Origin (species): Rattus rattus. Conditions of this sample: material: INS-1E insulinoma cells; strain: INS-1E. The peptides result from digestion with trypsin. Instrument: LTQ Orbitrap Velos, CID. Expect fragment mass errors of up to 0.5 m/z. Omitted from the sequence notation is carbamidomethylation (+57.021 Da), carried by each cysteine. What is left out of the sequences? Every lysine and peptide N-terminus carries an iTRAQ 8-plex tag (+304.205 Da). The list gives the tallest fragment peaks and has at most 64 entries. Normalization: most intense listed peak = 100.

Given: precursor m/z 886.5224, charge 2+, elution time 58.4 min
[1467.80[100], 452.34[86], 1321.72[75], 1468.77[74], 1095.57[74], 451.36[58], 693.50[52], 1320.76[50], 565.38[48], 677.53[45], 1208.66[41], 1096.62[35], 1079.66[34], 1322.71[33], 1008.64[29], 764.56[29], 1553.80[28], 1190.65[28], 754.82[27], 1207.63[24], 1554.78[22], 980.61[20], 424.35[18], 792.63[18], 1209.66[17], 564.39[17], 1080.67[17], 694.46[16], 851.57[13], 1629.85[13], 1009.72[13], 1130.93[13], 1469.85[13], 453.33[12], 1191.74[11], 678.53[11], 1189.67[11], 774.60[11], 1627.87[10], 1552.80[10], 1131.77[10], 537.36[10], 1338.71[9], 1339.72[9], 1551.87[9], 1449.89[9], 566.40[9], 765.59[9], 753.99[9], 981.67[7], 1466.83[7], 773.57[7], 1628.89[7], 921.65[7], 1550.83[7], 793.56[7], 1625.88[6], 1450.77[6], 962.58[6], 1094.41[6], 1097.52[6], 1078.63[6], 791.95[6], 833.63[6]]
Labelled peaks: [(451.36, "y1 +K"), (564.39, "y2 +L"), (677.53, "y3 +L"), (792.63, "y4 +D"), (921.65, "y5 +E"), (1008.64, "y6 +S"), (1079.66, "y7 +A"), (1207.63, "y8 +Q"), (1320.76, "y9 +I"), (452.34, "b1 +F"), (565.38, "b2 +I"), (693.50, "b3 +Q"), (764.56, "b4 +A"), (851.57, "b5 +S"), (980.61, "b6 +E"), (1095.57, "b7 +D"), (1208.66, "b8 +L"), (1321.72, "b9 +L"), (774.60, "y4-H2O"), (1189.67, "y8-H2O"), (833.63, "b5-H2O"), (962.58, "b6-H2O"), (1078.63, "b7-NH3"), (1190.65, "b8-H2O"), (424.35, "a1"), (537.36, "a2"), (453.33, "b1 isotope"), (566.40, "b2 isotope"), (678.53, "y3 isotope"), (694.46, "b3 isotope"), (765.59, "b4 isotope"), (793.56, "y4 isotope"), (981.67, "b6 isotope"), (1009.72, "y6 isotope"), (1080.67, "y7 isotope"), (1096.62, "b7 isotope"), (1191.74, "b8-H2O isotope"), (1209.66, "b8 isotope"), (1322.71, "b9 isotope")]
Possible peptides:
- FIQASEDLLK (99%)
Modified residues: only the fixed ones | Mass error: -2.2 ppm | Cleavages seen: 9 of 9 | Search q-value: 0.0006 | Source protein: Nucleoside diphosphate kinase A (Nme1, Q05982) | Position in protein: 40-49 | Neutral mass: 1771.030 Da | Residues whose order the peaks leave open: none